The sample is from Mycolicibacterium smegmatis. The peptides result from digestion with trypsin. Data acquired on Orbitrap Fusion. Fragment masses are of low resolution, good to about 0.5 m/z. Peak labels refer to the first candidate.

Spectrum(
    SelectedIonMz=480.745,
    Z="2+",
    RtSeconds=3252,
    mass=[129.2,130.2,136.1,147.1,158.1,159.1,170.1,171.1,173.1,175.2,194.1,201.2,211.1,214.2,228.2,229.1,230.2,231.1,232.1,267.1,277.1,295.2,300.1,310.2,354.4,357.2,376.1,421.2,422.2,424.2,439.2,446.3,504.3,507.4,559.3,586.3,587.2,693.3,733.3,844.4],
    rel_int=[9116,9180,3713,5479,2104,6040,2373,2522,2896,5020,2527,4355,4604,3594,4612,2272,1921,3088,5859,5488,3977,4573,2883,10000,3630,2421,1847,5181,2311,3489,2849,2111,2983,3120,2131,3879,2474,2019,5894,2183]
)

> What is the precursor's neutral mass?
Using (m/z − 1.00728) × 2, the mass is 959.475 Da.

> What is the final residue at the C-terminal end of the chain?
K (lysine).

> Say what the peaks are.
147.1 (y1 +K), 310.2 (y2 +Y), 439.2 (y3 +E), 586.3 (y4 +F), 733.3 (y5 +F), 228.2 (b2 +VQ), 129.2 (y1-H2O), 844.4 (y6-NH3), 211.1 (b2-NH3), 357.2 (b3-H2O), 504.3 (b4-H2O), 136.1 (imm(Y))

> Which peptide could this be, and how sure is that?
VQFFEYK
Estimated confidence: almost certain, 99%

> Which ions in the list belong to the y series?
y1, y2, y3, y4 and y5.

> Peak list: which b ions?
b2.